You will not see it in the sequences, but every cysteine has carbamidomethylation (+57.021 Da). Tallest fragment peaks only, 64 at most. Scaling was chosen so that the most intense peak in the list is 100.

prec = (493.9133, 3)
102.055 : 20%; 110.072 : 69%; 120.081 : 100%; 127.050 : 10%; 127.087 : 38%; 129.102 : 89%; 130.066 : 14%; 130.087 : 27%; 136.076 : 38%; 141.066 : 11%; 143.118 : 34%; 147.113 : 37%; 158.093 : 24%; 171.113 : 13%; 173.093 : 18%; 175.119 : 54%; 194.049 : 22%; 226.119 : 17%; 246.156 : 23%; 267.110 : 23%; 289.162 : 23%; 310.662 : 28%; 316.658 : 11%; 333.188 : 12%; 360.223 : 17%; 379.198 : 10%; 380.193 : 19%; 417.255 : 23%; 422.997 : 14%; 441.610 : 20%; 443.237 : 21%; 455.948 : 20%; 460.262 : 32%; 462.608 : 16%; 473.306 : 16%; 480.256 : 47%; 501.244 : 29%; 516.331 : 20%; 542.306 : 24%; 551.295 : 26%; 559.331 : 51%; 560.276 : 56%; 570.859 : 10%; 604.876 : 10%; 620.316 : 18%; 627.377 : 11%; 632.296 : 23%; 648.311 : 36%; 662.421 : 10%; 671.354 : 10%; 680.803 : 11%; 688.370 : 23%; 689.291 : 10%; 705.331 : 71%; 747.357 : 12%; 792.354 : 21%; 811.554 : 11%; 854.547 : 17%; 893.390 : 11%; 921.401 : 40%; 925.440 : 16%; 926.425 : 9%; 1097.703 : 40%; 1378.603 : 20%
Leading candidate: SRAEGFGSEVK[+43.0058]NR - strong
Mods: carbamylation on K11; Mass error: -3.1 ppm; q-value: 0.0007; Species: Pseudomonas aeruginosa; Neutral mass: 1478.718 Da
Peak labels: [(102.055, "imm E"), (120.081, "imm F"), (158.093, "b3²⁺"), (175.119, "y1"), (289.162, "y2"), (379.198, "y6-H2O²⁺"), (443.237, "y3-NH3"), (460.262, "y3"), (501.244, "b5"), (542.306, "y4-NH3"), (559.331, "y4"), (620.316, "a6"), (648.311, "b6"), (671.354, "y5-NH3"), (688.370, "y5"), (705.331, "b7"), (792.354, "b8"), (921.401, "b9")]

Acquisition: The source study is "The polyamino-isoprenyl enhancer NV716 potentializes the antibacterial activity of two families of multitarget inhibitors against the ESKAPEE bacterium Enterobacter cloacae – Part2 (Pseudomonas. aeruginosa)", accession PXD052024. This one is from Pseudomonas aeruginosa BWHPSA046. Sample conditions: strain: PAO1; material: total cell lysate; extract: streptavidin enrichment of desthiobiotin-clicked proteins. Digested with trypsin. Acquisition instrument: Q Exactive Plus. Where isotope peaks gave a fragment's charge, it was converted to its singly charged m/z.